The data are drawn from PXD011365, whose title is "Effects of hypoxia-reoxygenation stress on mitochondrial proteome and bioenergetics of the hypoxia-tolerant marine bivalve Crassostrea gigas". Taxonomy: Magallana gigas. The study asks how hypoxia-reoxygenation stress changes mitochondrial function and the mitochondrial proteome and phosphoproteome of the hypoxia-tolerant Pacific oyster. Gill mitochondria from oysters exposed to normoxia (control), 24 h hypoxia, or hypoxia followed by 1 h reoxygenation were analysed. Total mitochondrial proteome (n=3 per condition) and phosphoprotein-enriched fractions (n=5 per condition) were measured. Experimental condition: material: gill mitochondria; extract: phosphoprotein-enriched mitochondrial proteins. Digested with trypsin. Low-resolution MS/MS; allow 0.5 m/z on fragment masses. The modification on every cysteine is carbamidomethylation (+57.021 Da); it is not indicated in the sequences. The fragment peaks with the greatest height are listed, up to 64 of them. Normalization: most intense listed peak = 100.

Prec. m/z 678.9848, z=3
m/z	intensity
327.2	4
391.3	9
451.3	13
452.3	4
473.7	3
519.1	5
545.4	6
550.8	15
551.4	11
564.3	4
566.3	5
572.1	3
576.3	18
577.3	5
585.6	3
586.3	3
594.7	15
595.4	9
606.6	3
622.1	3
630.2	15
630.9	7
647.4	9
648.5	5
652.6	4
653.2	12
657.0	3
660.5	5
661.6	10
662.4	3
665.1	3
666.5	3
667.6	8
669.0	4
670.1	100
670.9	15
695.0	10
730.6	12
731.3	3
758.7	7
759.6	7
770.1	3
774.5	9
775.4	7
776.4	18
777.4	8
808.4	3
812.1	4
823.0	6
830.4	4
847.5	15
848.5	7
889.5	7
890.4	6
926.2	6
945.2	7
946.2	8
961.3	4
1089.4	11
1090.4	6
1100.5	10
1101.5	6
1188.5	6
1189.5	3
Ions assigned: y3 (391.3), y9^2 (473.7), b10^2 (545.4), y5 (576.3), y5 13C (577.3), b6 (586.3), b12^2 (630.2), y6 (647.4), y6 13C (648.5), b13^2 (695.0), b14^2 (730.6), y7 (776.4), y7 13C (777.4), b16^2 (823.0), y8 (847.5), y8 13C (848.5), y17^2 (926.2), b9 (961.3), b10 (1089.4), b10 13C (1090.4), b11 (1188.5), b11 13C (1189.5)
Ranking:
* AITQGDEDMQVAEAGQPFK - secure
Share of listed intensity explained: 34%
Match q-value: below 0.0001
Precursor neutral mass: 2033.933 Da
Order taken from the database: A1-I2, T3-D6, E7-M9, G15-Q16, P17-K19